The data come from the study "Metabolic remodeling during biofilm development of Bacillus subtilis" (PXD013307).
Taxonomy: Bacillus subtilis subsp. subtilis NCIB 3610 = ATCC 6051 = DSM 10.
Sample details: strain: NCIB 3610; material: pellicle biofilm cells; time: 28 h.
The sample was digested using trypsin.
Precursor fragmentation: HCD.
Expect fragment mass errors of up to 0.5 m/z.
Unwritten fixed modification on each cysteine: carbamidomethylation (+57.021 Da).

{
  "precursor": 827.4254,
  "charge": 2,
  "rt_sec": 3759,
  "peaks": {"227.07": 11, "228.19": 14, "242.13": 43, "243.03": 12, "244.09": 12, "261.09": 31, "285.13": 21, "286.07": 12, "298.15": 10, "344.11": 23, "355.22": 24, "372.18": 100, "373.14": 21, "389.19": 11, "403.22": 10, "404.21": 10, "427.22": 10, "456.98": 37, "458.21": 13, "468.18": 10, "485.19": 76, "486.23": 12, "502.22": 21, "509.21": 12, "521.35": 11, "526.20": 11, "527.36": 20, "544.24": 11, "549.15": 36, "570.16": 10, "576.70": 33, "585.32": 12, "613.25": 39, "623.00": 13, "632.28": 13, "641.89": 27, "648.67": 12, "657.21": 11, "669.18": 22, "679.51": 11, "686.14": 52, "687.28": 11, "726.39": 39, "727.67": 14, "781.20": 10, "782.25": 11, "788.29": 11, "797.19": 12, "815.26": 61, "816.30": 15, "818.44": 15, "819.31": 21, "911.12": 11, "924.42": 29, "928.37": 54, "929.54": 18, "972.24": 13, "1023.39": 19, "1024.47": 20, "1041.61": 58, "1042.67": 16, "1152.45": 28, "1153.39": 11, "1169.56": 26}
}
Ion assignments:
244.09 y2-NH3
261.09 y2
344.11 a3
372.18 b3
373.14 b3 isotope
389.19 y3
468.18 b4-NH3
485.19 b4
486.23 b4 isotope
521.35 y8^2+
549.15 y4
585.32 a5 or y9^2+
613.25 b5
641.89 y10^2+
669.18 y5-NH3
686.14 y5
687.28 y5 isotope
726.39 b6
815.26 y6
816.30 y6 isotope
818.44 p-H2O^2+
928.37 y7
929.54 y7 isotope
1024.47 y8-NH3
1041.61 y8
1042.67 y8 isotope
1152.45 y9-NH3
1153.39 y9-NH3 isotope
1169.56 y9
Suggested sequence: [-17.0265]-QFLLQLIEHCQNK
Confidence: very strong, 99%
Next best: none found
Molecular formula: C74H116N20O21S; Intensity explained: 61%; Bond coverage: 9 of 12; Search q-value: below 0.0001; From protein: Plipastatin synthase subunit D (ppsD, P94459); Location: 3561-3573; Neutral mass: 1652.836 Da; Residues the ladder does not order: Q1-L3, N12-K13